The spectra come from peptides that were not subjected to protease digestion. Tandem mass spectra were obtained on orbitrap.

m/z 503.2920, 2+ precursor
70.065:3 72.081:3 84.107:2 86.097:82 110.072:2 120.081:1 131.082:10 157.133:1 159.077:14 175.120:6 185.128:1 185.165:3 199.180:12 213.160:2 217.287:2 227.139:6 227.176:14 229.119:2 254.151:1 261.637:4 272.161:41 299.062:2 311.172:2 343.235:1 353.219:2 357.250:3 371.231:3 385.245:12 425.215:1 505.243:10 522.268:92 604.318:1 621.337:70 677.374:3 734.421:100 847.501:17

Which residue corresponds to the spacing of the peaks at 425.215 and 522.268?
The two peaks differ by 97.053; this matches proline (P), residue mass 97.053.

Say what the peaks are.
[(70.065, "imm. P"), (72.081, "imm. V"), (86.097, "imm. L/I"), (131.082, "a2"), (157.133, "internal-AI-CO"), (159.077, "b2"), (175.120, "y1"), (185.128, "internal-AI"), (185.165, "internal-IV-CO"), (199.180, "internal-II-CO"), (213.160, "internal-IV"), (227.176, "internal-II"), (254.151, "b3-H2O"), (261.637, "y4++"), (272.161, "b3"), (311.172, "y5++"), (357.250, "a4"), (385.245, "b4"), (425.215, "y3"), (505.243, "y4-NH3"), (522.268, "y4"), (621.337, "y5"), (734.421, "y6"), (847.501, "y7")]

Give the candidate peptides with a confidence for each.
SAIIVPSYR, 99%

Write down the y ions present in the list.
y1, y3, y4, y5, y6 and y7.